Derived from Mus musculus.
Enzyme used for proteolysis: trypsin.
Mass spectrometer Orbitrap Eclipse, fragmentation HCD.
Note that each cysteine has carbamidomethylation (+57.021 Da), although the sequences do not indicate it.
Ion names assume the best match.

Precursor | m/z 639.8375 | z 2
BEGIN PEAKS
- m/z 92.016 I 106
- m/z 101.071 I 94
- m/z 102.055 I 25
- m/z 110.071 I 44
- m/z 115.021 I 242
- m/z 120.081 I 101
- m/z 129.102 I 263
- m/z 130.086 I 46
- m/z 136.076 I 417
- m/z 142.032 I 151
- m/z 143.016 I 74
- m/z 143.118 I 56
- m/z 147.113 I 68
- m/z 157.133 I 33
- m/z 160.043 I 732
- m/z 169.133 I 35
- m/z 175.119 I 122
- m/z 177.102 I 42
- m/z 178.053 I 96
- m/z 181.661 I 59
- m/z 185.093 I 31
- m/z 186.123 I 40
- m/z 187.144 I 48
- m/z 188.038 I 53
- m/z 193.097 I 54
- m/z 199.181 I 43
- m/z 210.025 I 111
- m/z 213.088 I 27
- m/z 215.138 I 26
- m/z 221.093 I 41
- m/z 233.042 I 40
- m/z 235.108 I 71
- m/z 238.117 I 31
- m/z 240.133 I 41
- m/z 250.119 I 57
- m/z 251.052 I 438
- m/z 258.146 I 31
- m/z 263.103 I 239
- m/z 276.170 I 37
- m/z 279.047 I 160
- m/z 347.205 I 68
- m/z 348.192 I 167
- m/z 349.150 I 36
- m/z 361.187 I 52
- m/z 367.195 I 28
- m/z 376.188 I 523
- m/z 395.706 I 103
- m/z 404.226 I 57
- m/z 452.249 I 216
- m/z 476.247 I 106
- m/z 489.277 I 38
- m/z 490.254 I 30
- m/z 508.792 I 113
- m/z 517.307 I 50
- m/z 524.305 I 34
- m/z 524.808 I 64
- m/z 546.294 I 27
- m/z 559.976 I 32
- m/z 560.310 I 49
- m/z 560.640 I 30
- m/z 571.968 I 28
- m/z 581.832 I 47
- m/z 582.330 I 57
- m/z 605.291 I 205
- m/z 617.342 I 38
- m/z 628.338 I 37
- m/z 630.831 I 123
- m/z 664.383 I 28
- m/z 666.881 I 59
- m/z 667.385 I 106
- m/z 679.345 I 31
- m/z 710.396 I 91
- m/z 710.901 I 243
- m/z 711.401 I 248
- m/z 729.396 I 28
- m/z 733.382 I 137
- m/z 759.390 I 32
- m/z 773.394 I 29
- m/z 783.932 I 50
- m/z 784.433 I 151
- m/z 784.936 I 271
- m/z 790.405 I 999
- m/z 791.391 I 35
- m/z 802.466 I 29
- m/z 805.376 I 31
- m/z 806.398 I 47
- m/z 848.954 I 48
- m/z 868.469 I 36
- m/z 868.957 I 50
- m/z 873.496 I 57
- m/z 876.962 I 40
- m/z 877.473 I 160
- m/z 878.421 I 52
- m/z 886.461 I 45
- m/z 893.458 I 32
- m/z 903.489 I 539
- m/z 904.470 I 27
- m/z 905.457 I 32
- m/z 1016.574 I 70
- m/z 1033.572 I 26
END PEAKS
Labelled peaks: y1 +R (175.12), y2 +T (276.17), y3 +A (347.21), y4 +E (476.25), y5 +E (605.29), y6 +K (733.38), y6²⁺ (367.20), y7 +G (790.41), y7²⁺ (395.71), y8 +L (903.49), y8²⁺ (452.25), y9 +L (1016.57), y9²⁺ (508.79), b2 +[+27.9949]-AY (263.10), b3 +L (376.19), b4 +L (489.28), b5 +G (546.29), y8-NH3 (886.46), a2 (235.11), a3 (348.19), precursor-H2O²⁺ (630.83), int GK (186.12), int KE-H2O (240.13), int KE (258.15), imm E (102.06), imm Y (136.08)
Best hit: [+27.9949]-AYLLGKEEATR (0.80)